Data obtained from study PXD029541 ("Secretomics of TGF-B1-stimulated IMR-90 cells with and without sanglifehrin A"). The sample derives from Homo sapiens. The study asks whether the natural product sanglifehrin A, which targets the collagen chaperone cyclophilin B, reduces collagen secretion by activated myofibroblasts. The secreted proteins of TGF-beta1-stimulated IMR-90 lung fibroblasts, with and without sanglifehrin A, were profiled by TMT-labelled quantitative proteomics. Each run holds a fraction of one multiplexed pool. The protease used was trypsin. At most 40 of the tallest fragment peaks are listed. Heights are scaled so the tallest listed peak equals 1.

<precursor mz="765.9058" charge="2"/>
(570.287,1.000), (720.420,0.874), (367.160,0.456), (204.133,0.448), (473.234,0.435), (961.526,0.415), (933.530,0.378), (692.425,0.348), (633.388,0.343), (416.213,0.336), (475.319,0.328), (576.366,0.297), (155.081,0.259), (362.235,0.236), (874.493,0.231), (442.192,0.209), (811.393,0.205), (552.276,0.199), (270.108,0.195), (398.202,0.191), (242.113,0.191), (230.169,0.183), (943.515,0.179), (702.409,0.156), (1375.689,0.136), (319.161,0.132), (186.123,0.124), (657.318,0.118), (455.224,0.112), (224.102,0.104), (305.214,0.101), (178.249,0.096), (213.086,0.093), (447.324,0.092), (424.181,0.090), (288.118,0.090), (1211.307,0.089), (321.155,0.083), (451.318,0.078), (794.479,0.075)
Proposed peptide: GLTGSPGSPGPDGK[+304.2071]
Probability: 55%
Other candidates: GLTGSGPSPGPDGK[+304.2071] (confidence 5%)
The peaks leave doubt about the order of one residue pair.
Observed mass: 1529.797 Da
Peaks accounted for under the best match: 155.08 [int PG] | 213.09 [int PD] | 224.10 [int GSP-H2O] | 242.11 [int GSP] | 270.11 [int GPD] | 305.21 [intact tag] | 367.16 [int PGPD] | 398.20 [b5-H2O] | 416.21 [b5] | 424.18 [int PGPDG] | 451.32 [y1] | 552.28 [b7-H2O] | 570.29 [b7] | 657.32 [b8] | 702.41 [y4-H2O] | 720.42 [y4] | 811.39 [b10] | 874.49 [y6] | 943.52 [y7-H2O] | 961.53 [y7]